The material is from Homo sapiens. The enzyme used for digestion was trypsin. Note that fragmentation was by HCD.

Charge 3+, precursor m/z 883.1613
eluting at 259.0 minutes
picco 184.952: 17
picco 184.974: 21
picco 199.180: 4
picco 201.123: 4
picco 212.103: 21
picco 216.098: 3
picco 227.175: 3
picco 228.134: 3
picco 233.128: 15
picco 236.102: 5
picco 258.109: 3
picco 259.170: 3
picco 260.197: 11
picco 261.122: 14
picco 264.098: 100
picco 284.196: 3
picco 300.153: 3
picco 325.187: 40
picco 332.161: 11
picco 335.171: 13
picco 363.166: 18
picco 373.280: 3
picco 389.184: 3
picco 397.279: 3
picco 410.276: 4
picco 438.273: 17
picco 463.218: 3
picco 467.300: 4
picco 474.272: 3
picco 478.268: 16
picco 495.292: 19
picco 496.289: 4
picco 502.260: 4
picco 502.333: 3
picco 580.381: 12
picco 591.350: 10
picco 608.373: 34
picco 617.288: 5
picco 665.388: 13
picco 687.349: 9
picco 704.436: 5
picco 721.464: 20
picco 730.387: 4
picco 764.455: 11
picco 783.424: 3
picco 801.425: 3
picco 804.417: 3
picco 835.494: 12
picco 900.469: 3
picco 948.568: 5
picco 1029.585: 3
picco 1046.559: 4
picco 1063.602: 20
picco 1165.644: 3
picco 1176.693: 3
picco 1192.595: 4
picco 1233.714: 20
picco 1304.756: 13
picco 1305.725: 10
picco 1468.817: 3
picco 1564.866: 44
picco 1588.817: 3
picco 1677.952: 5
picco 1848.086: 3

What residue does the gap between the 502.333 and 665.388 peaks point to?
The observed gap, 163.055, agrees with the residue mass of tyrosine (Y), 163.063.

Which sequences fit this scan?
[+43.0058]-GYVPNLLGIIPYAGIDLAVYELLK - 0.99

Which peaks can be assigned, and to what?
y2 +LK 260.197
y3 +L 373.280
y4 +E 502.333
y5 +Y 665.388
y6 +V 764.455
y7 +A 835.494
y8 +L 948.568
y9 +D 1063.602
y10 +I 1176.693
y11 +G 1233.714
y12 +A 1304.756
y14 +PY 1564.866
y15 +I 1677.952
b2 +[+43.0058]-GY 264.098
b3 +V 363.166
b6 +PNL 687.349
a2 236.102
a3 335.171
internal LL-CO 199.180
internal PN 212.103
internal LL 227.175
internal NL 228.134
internal PY-CO 233.128
internal PY 261.122
internal LLG 284.196
internal PNL 325.187
internal PYA 332.161
internal PYAG 389.184
internal LLGI 397.279
internal PNLL 438.273
internal AVYE 463.218
internal PNLLG 495.292
internal PNLLGI 608.373

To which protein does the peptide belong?
Mitochondrial adenyl nucleotide antiporter SLC25A24 (SLC25A24, Q6NUK1), residues 346 to 369.